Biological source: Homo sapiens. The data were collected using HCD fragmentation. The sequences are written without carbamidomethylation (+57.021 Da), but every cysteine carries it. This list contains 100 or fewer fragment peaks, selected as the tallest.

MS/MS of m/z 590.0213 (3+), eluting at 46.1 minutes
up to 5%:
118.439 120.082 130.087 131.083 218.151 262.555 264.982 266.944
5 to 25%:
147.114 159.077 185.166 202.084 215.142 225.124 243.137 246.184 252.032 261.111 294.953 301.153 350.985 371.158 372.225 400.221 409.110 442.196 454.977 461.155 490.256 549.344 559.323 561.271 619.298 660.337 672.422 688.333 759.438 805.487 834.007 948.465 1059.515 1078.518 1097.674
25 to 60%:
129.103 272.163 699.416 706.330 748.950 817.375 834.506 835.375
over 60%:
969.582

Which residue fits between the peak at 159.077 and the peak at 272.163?
The difference is 113.086, which corresponds to leucine or isoleucine (L/I), residue mass 113.084.

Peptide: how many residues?
A total of 17 residues.

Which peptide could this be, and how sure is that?
TGLVSNVKPLSLVNQAK 0.99

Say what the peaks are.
{"y9": 969.582, "y13^2": 699.416, "y14^2": 748.950, "b3": 272.163, "y1-H2O": 129.103, "internal SN": 202.084, "y7": 759.438, "b2": 159.077, "internal VSN": 301.153, "y16^2": 834.007, "y10": 1097.674, "y5": 559.323, "internal VSNV": 400.221, "y1": 147.114, "y15^2": 805.487, "y10^2": 549.344, "y1-NH3": 130.087, "y2": 218.151, "a2": 131.083}

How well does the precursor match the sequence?
Calculated m/z 590.0158 implies an error of +9.4 ppm.

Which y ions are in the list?
y1, y2, y5, y7, y9, y10, y13, y14, y15 and y16.

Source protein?
Bromodomain adjacent to zinc finger domain protein 2B (BAZ2B, Q9UIF8), residues 378 to 394.

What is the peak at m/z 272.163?
m/z 272.163 is identified as b3, representing the first 3 residues (TGL), charge 1+.